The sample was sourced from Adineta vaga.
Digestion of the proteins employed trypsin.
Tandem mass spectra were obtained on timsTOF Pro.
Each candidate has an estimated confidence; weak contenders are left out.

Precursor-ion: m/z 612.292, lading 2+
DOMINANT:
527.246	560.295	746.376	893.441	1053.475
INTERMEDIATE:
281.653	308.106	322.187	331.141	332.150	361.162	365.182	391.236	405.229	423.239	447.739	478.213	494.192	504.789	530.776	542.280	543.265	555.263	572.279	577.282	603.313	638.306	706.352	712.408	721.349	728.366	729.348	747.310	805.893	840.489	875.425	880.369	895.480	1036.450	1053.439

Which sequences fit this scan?
AVC[+57.0215]FWHTFR
Conf.: firm, 99%
Alternative assignments: n/a

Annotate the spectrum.
322.187 y2, 423.239 y3, 560.295 y4, 746.376 y5, 893.441 y6, 1053.475 y7, 527.246 y7++, 331.141 b3, 478.213 b4, 405.229 y3-H2O, 542.280 y4-H2O, 543.265 y4-NH3, 728.366 y5-H2O, 729.348 y5-NH3, 365.182 y5-NH3++, 875.425 y6-H2O, 1036.450 y7-NH3, 308.106 internal C[+57.0215]F